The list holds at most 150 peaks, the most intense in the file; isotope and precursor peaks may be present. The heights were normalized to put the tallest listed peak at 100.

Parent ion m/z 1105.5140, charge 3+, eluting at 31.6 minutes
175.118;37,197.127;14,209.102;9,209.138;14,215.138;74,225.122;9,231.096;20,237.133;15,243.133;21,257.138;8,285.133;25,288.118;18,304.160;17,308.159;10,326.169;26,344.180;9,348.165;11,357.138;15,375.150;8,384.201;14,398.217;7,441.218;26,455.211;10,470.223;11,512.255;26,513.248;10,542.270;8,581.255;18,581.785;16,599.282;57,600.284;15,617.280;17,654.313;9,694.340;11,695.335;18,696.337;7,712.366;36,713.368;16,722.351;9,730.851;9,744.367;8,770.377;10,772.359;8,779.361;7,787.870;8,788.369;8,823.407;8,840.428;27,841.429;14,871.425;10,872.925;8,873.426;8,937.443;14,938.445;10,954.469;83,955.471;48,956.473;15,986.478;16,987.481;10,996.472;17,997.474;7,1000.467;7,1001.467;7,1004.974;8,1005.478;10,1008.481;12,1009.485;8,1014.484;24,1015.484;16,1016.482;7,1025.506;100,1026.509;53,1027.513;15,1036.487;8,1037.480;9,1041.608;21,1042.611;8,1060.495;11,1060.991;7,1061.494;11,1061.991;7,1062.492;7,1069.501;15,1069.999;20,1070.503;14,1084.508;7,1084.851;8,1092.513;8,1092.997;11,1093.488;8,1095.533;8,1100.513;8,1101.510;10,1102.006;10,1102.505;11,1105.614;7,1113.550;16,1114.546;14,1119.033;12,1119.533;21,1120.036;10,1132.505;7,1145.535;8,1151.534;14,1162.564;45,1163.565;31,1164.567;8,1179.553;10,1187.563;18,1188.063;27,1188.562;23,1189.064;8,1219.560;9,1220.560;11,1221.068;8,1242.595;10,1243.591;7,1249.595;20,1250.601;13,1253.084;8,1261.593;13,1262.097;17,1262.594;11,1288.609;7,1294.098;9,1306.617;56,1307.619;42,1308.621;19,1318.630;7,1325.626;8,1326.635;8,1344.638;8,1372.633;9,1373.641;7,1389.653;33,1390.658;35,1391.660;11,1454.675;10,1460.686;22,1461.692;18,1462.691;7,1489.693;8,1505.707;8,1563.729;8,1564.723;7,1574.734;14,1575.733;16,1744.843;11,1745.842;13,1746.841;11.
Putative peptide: EITEGSIFHVETYGLNAM(+15.99)GSHANQLSAHER
Assignment confidence: near certain
Calculated monoisotopic mass: 3313.5422 Da
Bond coverage: 20 of 29
Organism: Flavobacterium johnsoniae
Observed mass: 3313.520 Da
Order not fixed by the main ion series: E1-I2, E4-S6, I7-F8, T12-G14, L15-M18
Fragment matches:
175.118 y(1)
304.160 y(2)
441.218 y(3)
512.255 y(4)
599.282 y(5)
712.366 y(6)
840.428 y(7)
954.469 y(8)
1025.506 y(9)
1162.564 y(10)
581.785 y(10)^2
1249.595 y(11)
1306.617 y(12)
1219.560 y(22)^2
243.133 b(2)
344.180 b(3)
617.280 b(6)
1014.484 b(9)
1113.550 b(10)
1242.595 b(11)
1563.729 b(14)
823.407 y(7)-NH3
937.443 y(8)-NH3
1008.481 y(9)-NH3
1288.609 y(12)-H2O
1389.653 y(13)-CH4SO
1460.686 y(14)-CH4SO
1574.734 y(15)-CH4SO
1744.843 y(17)-CH4SO
1187.563 y(22)-CH4SO^2
225.122 b(2)-H2O
326.169 b(3)-H2O
455.211 b(4)-H2O
996.472 b(9)-H2O
1095.533 b(10)-H2O
1325.626 b(12)-H2O
215.138 a(2)
209.102 int. HA
209.138 int. HV-CO
231.096 int. TE
237.133 int. HV
257.138 int. FH-CO
285.133 int. FH
288.118 int. TEG
375.150 int. TEGS
384.201 int. FHV
398.217 int. IFH
600.284 y(5) M+1
713.368 y(6) M+1
841.429 y(7) M+1
938.445 y(8)-NH3 M+1
955.471 y(8) M+1
956.473 y(8) M+2
997.474 b(9)-H2O M+1
1009.485 y(9)-NH3 M+1
1015.484 b(9) M+1
1016.482 b(9) M+2
1026.509 y(9) M+1
1027.513 y(9) M+2
1114.546 b(10) M+1
1163.565 y(10) M+1
1164.567 y(10) M+2
1188.063 y(22)-CH4SO^2 M+1
1188.562 y(22)-CH4SO^2 M+2
1189.064 y(22)-CH4SO^2 M+3
1243.591 b(11) M+1
1250.601 y(11) M+1
1307.619 y(12) M+1
1308.621 y(12) M+2
1326.635 b(12)-H2O M+1
1390.658 y(13)-CH4SO M+1
1391.660 y(13)-CH4SO M+2
1461.692 y(14)-CH4SO M+1
1462.691 y(14)-CH4SO M+2
1564.723 b(14) M+1
1575.733 y(15)-CH4SO M+1
1745.842 y(17)-CH4SO M+1
1746.841 y(17)-CH4SO M+2

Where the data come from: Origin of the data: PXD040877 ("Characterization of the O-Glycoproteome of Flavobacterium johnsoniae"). The material is from Flavobacterium johnsoniae UW101. Recorded for this sample: strain: UW101; material: soluble fraction; extract: SDS-PAGE gel bands, trypsin digest. Digestion: trypsin. Data acquired on Orbitrap Fusion Lumos.